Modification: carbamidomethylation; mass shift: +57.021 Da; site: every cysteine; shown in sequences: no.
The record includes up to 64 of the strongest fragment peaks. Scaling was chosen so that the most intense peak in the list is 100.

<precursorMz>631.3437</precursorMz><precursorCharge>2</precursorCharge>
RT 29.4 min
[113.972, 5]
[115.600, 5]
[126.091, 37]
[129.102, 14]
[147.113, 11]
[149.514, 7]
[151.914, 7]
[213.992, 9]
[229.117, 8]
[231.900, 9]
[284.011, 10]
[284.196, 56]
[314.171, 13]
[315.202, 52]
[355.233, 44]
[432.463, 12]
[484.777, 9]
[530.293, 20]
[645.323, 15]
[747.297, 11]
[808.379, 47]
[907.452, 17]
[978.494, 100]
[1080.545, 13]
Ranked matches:
1. (+42.01)-IKAVYDTNPAK, almost certain, 98%
Modifications: acetylation on the N-terminus
Elemental formula: C57H92N14O18
Cleavages seen: 7 of 10
Taxon: Homo sapiens
What each peak is:
[113.972, 5] <unknown>
[115.600, 5] <unknown>
[126.091, 37] <unknown>
[129.102, 14] <y(1)-H2O>
[147.113, 11] <y(1)>
[149.514, 7] <unknown>
[151.914, 7] <unknown>
[213.992, 9] <unknown>
[229.117, 8] <unknown>
[231.900, 9] <unknown>
[284.011, 10] <unknown>
[284.196, 56] <b(2)>
[314.171, 13] <unknown>
[315.202, 52] <y(3)>
[355.233, 44] <b(3)>
[432.463, 12] <unknown>
[484.777, 9] <unknown>
[530.293, 20] <y(5)>
[645.323, 15] <y(6)>
[747.297, 11] <unknown>
[808.379, 47] <y(7)>
[907.452, 17] <y(8)>
[978.494, 100] <y(9)>
[1080.545, 13] <unknown>

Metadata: Sample organism: Homo sapiens. Cleaved with trypsin. Fragmentation technique: HCD.